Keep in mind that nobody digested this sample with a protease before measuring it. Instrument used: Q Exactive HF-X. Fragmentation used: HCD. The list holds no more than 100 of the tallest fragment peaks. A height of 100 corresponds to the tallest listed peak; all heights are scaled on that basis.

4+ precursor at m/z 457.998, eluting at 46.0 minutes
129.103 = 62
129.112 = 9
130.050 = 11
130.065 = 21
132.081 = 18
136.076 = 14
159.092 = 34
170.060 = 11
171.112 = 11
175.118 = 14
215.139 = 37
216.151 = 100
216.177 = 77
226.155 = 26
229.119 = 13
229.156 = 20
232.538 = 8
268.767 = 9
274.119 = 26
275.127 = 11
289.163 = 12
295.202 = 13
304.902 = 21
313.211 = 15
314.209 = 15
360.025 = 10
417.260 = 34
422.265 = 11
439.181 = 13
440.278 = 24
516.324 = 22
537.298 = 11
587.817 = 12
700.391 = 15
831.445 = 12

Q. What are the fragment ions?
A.
immonium W: 159.092
y1: 175.118
a2: 274.119
y2: 289.163
y3: 417.260
y4: 516.324
y8²⁺: 537.298
y9²⁺: 587.817
y11²⁺: 700.391
y6: 831.445

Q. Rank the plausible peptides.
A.
- DWKPKTLEEWVKNR 99%

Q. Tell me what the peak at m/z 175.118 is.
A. mz=175.118; ion=y1; description=the last residue (R), charge 1+

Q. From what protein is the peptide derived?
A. Uncharacterized protein (HERILL_LOCUS9926, A0A7R8UUD1), residues 17 to 30.

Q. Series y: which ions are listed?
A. y1, y2, y3, y4, y6, y8, y9 and y11.